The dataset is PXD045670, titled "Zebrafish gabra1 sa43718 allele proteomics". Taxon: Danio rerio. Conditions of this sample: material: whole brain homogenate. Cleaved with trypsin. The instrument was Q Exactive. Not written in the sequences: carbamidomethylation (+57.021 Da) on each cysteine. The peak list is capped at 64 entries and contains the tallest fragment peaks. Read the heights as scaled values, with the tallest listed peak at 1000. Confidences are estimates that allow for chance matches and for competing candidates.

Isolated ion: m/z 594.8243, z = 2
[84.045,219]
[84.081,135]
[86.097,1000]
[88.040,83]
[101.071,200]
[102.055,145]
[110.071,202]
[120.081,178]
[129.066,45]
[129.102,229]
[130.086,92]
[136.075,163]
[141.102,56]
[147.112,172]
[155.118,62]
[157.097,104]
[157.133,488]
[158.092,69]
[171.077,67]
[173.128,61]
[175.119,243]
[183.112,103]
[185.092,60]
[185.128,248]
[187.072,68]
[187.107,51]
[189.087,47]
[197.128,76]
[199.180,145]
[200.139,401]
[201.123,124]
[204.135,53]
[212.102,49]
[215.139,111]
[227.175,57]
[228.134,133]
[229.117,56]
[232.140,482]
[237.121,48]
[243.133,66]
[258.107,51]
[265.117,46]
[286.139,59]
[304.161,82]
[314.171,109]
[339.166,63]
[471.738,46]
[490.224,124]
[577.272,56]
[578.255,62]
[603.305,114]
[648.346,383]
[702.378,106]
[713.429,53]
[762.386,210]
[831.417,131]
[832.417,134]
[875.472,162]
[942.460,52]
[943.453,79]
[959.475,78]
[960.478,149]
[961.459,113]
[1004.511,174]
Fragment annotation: 175.119 [y1], 648.346 [y5], 762.386 [y6], 875.472 [y7], 1004.511 [y8], 185.128 [b2], 314.171 [b3], 158.092 [y1-NH3], 157.133 [a2], 84.045 [imm E-H2O], 86.097 [imm L/I], 102.055 [imm E], 136.075 [imm Y]
Ranking: {"AIELNPNYVR": 0.99}
Formula: C53H85N15O16
Mass error: +3.5 ppm
Share of listed intensity explained: 40%
Backbone bonds with an ion: 5 of 9
Source protein: Tetratricopeptide repeat protein 1 (ttc1, A0AB32T939)
Protein positions: 243-252
Measured neutral mass: 1187.634 Da
Likely also present: NLQEVLGEER (2+, m/z 593.81): 228.134 [b2], 304.161 [y2], 490.224 [y4], 603.305 [y5], 702.378 [y6], 831.417 [y7], 959.475 [y8]